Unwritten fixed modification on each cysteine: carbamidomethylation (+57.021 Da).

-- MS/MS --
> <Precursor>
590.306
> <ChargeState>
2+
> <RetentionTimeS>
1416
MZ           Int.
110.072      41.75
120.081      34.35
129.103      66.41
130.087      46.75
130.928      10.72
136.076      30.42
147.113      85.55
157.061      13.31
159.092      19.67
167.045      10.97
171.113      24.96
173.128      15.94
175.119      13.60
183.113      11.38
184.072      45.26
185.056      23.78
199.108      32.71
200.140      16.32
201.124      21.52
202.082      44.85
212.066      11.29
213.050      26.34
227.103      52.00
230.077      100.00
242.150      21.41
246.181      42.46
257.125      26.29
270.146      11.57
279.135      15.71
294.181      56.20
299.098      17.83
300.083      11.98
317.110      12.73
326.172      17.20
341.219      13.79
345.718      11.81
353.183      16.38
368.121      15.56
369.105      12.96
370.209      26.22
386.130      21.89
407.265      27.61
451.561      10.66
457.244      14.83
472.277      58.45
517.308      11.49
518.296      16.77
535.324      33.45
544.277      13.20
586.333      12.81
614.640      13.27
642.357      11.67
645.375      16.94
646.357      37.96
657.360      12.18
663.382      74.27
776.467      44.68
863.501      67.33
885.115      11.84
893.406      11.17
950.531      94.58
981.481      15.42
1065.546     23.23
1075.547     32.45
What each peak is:
y1 +K: 147.113
y2 +F: 294.181
y3 +I: 407.265
y4 +Q: 535.324
y5 +Q: 663.382
y6 +I: 776.467
y7 +S: 863.501
y8 +S: 950.531
b2 +ND: 230.077
b3 +S: 317.110
y1-H2O: 129.103
y1-NH3: 130.087
y4-NH3: 518.296
y5-NH3: 646.357
b2-H2O: 212.066
b2-NH3: 213.050
b3-H2O: 299.098
b3-NH3: 300.083
b4-H2O: 386.130
a2: 202.082
internal SI-CO: 173.128
internal SI-H2O: 183.113
internal SI: 201.124
internal IQ: 242.150
internal QQ: 257.125
internal IQQ: 370.209
immonium F: 120.081
Candidate sequences:
  NDSSIQQIFK - 99%
Elemental formula: C51H82N14O18
Intensity explained: 58%
Backbone bonds with an ion: 8 of 9
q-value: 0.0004
Cleavage: one end was not made by the enzyme

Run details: The sample was sourced from Saccharomyces cerevisiae. Recorded for this sample: material: affinity-purified protein complexes from cell lysate; medium: YPD rich medium; time: grown to OD600 1.0; extract: anti-FLAG or IgG bead affinity purification, on-bead trypsin digest. Cleaved with trypsin. Spectra were acquired by HCD fragmentation; the instrument was Q Exactive HF.